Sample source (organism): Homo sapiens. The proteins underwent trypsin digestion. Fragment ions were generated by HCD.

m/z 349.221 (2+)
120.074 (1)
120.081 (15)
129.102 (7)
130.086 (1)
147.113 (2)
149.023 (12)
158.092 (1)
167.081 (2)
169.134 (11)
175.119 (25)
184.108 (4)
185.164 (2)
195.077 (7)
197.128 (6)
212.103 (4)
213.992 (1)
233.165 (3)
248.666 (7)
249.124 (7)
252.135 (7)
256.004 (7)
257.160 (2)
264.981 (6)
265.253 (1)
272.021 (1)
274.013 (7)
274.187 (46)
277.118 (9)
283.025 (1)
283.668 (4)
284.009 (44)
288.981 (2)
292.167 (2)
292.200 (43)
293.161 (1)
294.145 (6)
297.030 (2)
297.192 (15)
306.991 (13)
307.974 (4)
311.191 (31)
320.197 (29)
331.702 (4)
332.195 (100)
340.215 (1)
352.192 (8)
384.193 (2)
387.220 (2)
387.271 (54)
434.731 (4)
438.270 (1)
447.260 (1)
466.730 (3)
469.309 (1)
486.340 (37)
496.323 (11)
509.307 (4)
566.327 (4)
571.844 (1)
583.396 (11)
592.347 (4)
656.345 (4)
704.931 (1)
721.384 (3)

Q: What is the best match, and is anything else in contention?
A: NPVLVR
Confidence: confident
Lower-ranked matches: none

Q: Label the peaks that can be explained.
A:
y1-17	158.092
y1	175.119
a2	184.108
b2-17	195.077
b2	212.103
y2-17	257.160
y2	274.187
y5^2	292.200
b3-18	293.161
b3-17	294.145
prec-18^2	340.215
y3	387.271
y4-17	469.309
y4	486.340
y5	583.396